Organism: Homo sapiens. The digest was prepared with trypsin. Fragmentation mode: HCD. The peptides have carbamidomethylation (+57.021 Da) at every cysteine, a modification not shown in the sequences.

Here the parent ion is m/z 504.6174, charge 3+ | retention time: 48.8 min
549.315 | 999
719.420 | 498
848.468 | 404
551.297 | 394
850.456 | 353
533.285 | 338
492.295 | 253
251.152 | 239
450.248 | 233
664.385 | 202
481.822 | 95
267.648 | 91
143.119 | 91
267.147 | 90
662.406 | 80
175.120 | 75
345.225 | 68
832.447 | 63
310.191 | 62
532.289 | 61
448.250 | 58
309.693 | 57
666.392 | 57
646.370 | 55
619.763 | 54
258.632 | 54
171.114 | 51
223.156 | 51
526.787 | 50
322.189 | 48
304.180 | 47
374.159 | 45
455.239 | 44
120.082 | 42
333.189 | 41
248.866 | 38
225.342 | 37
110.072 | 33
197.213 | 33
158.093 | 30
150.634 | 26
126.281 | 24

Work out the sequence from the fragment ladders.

Precursor: m/z 504.6174; charge: 3+; neutral mass: 1510.830 Da.

Take water plus a proton (19.018) as the start and read the y series from the C-terminus:
y1 175.120: +156.102 = R
y3 345.225: +170.105 = possibly A + V, or G + L/I (order not shown)
y4 492.295: +147.070 = F
y5 549.315: +57.020 = G
y6 662.406: +113.091 = L/I
y7 719.420: +57.014 = G
y8 848.468: +129.048 = possibly E
Beyond the last y ion, up to the whole peptide (MH+): 663.37 = a gap of unknown composition

b ions: N-terminus first, starting mass one proton (1.007):
b2 251.152: +250.145 = possibly H + L/I (order not shown)
b3 322.189: +71.037 = A
b4 450.248: +128.059 = Q
b5 551.297: +101.049 = T
b6 664.385: +113.088 = L/I
b 850.456: +186.071 = possibly W, or A + D, or E + G (order not shown)

From these steps alone: <250.145>AQTL<129.048>GLGF<170.105>R. Read L as L or I.

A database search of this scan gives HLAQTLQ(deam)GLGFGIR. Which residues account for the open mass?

The gap of 250.145 is HL, calculated 250.143.
The gap of 129.048 is Q(deam), calculated 129.043.
The gap of 170.105 is GI, calculated 170.106.
Its calculated mass is 1510.826 Da, and the precursor gives 1510.830.

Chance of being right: 0.99
Peak identities:
mz,ion
110.072,imm. H
120.082,imm. F
143.119,GL-CO internal
158.093,y1-NH3
171.114,GL internal
175.120,y1
223.156,a2
251.152,b2
267.147,b5-H2O^2+
304.180,b3-H2O
322.189,b3
345.225,y3
450.248,b4
492.295,y4
532.289,y5-NH3
533.285,b5-H2O
549.315,y5
551.297,b5
646.370,b6-H2O
662.406,y6
664.385,b6
719.420,y7
832.447,b8-H2O
848.468,y8
850.456,b8